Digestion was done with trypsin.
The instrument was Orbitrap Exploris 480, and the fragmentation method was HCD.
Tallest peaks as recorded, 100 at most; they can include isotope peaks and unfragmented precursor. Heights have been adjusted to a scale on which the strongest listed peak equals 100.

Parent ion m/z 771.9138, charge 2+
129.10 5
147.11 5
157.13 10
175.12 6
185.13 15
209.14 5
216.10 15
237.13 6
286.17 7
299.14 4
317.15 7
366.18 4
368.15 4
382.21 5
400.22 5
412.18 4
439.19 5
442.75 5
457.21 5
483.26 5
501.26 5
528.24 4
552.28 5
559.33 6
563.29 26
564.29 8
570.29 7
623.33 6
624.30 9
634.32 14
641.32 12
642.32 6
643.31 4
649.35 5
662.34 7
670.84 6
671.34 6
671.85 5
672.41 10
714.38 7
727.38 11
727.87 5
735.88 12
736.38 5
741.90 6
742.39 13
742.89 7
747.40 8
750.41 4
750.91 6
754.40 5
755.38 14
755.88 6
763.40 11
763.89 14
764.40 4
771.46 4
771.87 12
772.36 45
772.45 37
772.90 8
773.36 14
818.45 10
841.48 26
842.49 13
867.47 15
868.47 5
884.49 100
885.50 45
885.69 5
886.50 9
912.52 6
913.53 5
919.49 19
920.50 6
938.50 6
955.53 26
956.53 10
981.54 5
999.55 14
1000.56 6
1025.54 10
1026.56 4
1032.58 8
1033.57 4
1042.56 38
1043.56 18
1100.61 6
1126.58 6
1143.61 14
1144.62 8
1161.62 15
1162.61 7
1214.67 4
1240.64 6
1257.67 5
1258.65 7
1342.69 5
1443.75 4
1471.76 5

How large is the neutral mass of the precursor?
From (m/z − 1.00728) × 2 we get 1541.813 Da.

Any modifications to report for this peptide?
Yes, it carries carbamylation on K11.

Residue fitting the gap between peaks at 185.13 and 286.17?
Subtraction gives 101.04, which matches the residue mass of threonine (T) (101.05).

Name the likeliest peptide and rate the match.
{"LATNTSAPDLK(carb)NVR": "strong"}

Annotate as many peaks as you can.
884.49: y7, 885.50: y7 13C, 1042.56: y9, 955.53: y8, 1043.56: y9 13C, 185.13: b2, 216.10: int(TN), 867.47: y7-NH3, 1143.61: y10, 641.32: b7-H2O, 763.40: precursor-NH3^2, 672.41: y5, 956.53: y8 13C, 1025.54: y9-NH3, 157.13: a2, 886.50: y7 13C2, 1144.62: y10 13C, 286.17: b3, 570.29: b6-H2O, 317.15: int(TNT), 671.34: y12-NH3^2, 670.84: y12-H2O^2, 175.12: y1, 1240.64: y11-NH3, 642.32: b7-NH3, 559.33: y4, 938.50: y8-NH3, 1126.58: y10-NH3, 1257.67: y11, 483.26: b5-H2O, 501.26: b5, 382.21: b4-H2O, 400.22: b4, 442.75: y7^2, 299.14: int(TNT-H2O)

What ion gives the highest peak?
The signal at m/z 884.49 is annotated y7: the last 7 residues (PDLKNVR), charge 1+.